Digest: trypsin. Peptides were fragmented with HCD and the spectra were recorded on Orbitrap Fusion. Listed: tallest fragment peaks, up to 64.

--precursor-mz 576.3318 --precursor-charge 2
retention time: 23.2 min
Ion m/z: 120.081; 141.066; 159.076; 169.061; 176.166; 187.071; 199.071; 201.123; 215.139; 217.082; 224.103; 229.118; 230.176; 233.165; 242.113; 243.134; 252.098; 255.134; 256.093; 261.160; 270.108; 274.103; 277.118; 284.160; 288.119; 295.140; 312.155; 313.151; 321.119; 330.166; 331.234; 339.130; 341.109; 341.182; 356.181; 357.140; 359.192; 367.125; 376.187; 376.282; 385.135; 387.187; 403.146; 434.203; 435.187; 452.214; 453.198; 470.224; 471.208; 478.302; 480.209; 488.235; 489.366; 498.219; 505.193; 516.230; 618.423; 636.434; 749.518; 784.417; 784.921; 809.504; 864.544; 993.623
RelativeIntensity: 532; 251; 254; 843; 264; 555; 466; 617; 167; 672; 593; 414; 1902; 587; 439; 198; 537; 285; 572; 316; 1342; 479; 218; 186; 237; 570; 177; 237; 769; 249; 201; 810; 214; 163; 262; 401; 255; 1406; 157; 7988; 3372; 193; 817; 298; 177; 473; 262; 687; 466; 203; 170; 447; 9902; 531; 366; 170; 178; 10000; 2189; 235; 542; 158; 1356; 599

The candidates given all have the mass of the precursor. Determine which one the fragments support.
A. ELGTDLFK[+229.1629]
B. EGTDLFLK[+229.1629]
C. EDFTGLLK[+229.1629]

Option B, EGTDLFLK[+229.1629].

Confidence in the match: near certain
Marked peaks: 120.08 imm(F) | 159.08 a2 | 169.06 b2-H2O | 187.07 b2 | 199.07 TD-H2O internal | 201.12 DL-CO internal | 217.08 TD internal | 229.12 DL internal | 233.17 LF-CO internal | 256.09 GTD-H2O internal | 261.16 LF internal | 270.11 b3-H2O | 274.10 GTD internal | 288.12 b3 | 312.16 TDL-H2O internal | 330.17 TDL internal | 376.19 DLF internal | 376.28 y1 | 385.14 b4-H2O | 387.19 GTDL internal | 403.15 b4 | 488.24 a5 | 489.37 y2 | 498.22 b5-H2O | 516.23 b5 | 618.42 y3-H2O | 636.43 y3 | 749.52 y4 | 864.54 y5